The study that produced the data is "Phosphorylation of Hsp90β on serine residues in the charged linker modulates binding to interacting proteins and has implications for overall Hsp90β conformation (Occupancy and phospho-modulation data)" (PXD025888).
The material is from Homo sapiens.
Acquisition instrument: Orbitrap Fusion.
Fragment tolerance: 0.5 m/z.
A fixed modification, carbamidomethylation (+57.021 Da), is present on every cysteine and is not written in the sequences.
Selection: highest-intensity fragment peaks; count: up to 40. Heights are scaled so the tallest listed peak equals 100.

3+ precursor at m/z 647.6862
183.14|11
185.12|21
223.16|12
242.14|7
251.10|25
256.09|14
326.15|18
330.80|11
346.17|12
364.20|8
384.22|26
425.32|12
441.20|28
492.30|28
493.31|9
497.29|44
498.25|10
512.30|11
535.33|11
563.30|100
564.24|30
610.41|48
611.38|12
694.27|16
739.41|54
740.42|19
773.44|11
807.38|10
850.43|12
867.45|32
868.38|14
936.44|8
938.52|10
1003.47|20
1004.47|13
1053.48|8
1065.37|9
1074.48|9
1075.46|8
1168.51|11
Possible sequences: {"HLLQAPLDDAQEILQAR[+10.0083]": "near certain, 99%"}
Mass error: +0.7 ppm; Share of listed intensity explained: 83%; Backbone bonds with an ion: 15 of 16; Organism: Homo sapiens; Precursor neutral mass: 1940.037 Da; Order not fixed by the main ion series: H1-L2
Identified fragments: y1 at 185.12 | a2 at 223.16 | b2 at 251.10 | y2 at 256.09 | b6 2+ at 330.80 | b3-H2O at 346.17 | b3 at 364.20 | y3 at 384.22 | b4 at 492.30 | b4 isotope at 493.31 | y4 at 497.29 | y4 isotope at 498.25 | a5 at 535.33 | b5 at 563.30 | b5 isotope at 564.24 | y5 at 610.41 | y5 isotope at 611.38 | y6 at 739.41 | y6 isotope at 740.42 | b7 at 773.44 | y7-NH3 at 850.43 | y7 at 867.45 | y7 isotope at 868.38 | y8 at 938.52 | b9 at 1003.47 | b9 isotope at 1004.47 | y9 at 1053.48 | b10 at 1074.48 | b10 isotope at 1075.46 | y10 at 1168.51